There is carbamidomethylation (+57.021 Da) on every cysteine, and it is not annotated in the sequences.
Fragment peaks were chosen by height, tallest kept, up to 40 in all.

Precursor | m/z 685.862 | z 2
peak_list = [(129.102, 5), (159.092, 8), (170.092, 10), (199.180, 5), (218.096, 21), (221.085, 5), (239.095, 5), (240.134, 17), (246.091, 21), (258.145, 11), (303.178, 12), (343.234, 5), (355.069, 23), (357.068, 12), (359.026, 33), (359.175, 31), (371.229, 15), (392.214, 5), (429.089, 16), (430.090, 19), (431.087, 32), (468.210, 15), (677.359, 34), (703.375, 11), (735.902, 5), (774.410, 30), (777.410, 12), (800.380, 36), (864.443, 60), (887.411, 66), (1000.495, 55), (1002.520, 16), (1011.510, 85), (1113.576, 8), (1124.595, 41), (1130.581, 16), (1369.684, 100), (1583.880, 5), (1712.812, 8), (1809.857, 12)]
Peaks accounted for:
  800.38 y6
  887.41 y7
  1000.50 y8
  1113.58 y9
  258.15 b3
  371.23 b4
  240.13 b3-H2O
  343.23 a4
  359.18 int CVV
Assignment: GSIIISPCVVCR(+10)
Conf.: very likely
Close rivals: none
Modifications: a heavy SILAC label on R12
Chemical formula: C51[13C]6H101N13[15N]4O17S2
Share of listed intensity explained: 26%
From protein: DnaJ homolog subfamily A member 3, mitochondrial (DNAJA3, Q96EY1)
Organism: Homo sapiens
Observed mass: 1369.709 Da
Order not shown by the fragments: G1-I3, P7-R12

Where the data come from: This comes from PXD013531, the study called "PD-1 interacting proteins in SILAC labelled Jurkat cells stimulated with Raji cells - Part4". The sample material stems from Homo sapiens. Sample conditions: strain: Jurkat T cells with heavy-labelled Raji B cells; material: PD-1-OST affinity-purified complexes from cell lysate; extract: Strep-Tactin affinity purification. Protease used: trypsin. The instrument was Orbitrap Fusion Lumos. Fragment m/z values are singly charged equivalents where a charge could be assigned, and as recorded otherwise.